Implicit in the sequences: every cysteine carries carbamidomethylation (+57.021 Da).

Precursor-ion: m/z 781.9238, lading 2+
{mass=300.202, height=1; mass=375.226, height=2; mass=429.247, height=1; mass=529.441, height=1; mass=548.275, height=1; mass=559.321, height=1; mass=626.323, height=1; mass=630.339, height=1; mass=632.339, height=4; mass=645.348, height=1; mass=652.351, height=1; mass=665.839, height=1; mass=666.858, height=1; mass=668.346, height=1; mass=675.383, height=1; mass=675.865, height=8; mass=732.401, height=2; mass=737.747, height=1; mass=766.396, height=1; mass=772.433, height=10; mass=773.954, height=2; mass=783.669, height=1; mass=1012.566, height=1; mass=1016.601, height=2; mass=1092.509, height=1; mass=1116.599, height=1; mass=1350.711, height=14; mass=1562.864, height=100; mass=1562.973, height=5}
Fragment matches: 375.226 -> y3; 675.383 -> y6; 772.433 -> y7; 1116.599 -> y10; 632.339 -> y11++; 1350.711 -> y12; 675.865 -> y12++; 732.401 -> y13++; 1016.601 -> b9; 652.351 -> b12++; 666.858 -> y12-H2O++; 429.247 -> b4-H2O; 1562.864 -> parent
Best hit: VISFSEKPKGDDLK
Assignment confidence: very likely
Close rivals: none close
Modified residues: none | Calculated mass: 1561.8352 Da | Intensity explained: 87% | Cleavages seen: 9 of 13 | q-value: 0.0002 | Precursor neutral mass: 1561.833 Da | Order taken from the database: S5-K7, G10-D11, L13-K14

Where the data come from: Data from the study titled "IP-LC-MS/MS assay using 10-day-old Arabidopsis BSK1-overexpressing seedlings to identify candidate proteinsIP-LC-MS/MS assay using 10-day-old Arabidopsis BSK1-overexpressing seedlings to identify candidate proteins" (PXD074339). Sample species: Arabidopsis thaliana. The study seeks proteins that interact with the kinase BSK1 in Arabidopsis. Sample conditions: material: seedlings; time: 10 days; extract: anti-GFP immunoprecipitation. Protease: trypsin. Instrument: timsTOF Pro (fragmentation by CID).